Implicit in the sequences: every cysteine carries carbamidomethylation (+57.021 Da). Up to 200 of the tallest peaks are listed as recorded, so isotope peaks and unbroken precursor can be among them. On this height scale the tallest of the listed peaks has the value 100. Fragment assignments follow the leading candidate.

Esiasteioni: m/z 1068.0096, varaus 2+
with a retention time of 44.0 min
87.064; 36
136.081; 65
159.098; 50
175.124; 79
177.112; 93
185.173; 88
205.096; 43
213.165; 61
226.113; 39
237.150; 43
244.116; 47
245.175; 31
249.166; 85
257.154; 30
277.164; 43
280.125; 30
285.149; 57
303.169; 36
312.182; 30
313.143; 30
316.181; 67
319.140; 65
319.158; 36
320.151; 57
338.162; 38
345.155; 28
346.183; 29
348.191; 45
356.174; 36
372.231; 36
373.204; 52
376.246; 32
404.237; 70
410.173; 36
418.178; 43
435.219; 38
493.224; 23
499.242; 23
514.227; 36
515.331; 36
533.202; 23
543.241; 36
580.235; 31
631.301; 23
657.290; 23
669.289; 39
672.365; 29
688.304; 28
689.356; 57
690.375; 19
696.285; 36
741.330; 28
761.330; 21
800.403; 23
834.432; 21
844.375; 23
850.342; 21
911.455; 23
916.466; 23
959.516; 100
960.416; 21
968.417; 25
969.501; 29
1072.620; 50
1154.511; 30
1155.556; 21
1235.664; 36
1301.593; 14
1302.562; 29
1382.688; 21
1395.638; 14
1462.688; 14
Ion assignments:
175.124	y(1) +R
435.219	y(3) +ME
669.289	y(5) +AY
911.455	y(7) +LE
968.417	y(8) +G
1154.511	y(9) +W
1301.593	y(10) +F
213.165	b(2) +VI
834.432	b(8)
418.178	y(3)-NH3
580.235	y(4)-H2O
185.173	a(2)
136.081	immonium Y
Suggested sequence: VIYLAGGCFWGLEAYMER
ID confidence: very likely, 90%
Modified residues: only the fixed ones | Calculated monoisotopic mass: 2134.0016 Da | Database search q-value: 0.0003 | Neutral mass: 2134.005 Da

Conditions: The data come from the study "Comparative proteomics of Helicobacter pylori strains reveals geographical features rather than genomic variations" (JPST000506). Sample conditions: organism: Helicobacter pylori. Digested with trypsin.